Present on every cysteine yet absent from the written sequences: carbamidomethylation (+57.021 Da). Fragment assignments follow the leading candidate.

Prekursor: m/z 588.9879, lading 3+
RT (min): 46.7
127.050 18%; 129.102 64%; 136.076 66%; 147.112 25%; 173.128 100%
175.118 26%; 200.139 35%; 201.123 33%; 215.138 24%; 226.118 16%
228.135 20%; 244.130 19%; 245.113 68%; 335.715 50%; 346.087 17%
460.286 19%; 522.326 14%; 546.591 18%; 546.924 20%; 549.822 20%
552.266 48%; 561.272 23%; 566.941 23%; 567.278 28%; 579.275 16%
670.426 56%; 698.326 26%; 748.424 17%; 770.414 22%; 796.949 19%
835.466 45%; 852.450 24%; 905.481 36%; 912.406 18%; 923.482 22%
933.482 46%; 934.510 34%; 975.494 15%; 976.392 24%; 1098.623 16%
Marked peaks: y1 +K at 147.112, y4 +ANK at 460.286, y6 +PI at 670.426, y6^2+ at 335.715, y15^2+ at 748.424, y16^2+ +P at 796.949, b9 at 852.450, y1-H2O at 129.102
Suggested sequence: GDPPTLLTGN(+0.98)GAPIANKK
Estimated confidence: medium
Other contenders: none found
Measured neutral mass: 1763.942 Da

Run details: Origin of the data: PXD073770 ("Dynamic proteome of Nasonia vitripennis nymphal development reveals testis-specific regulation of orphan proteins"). Sample: Nasonia vitripennis. Protein cleavage by trypsin. The instrument used was Q Exactive HF.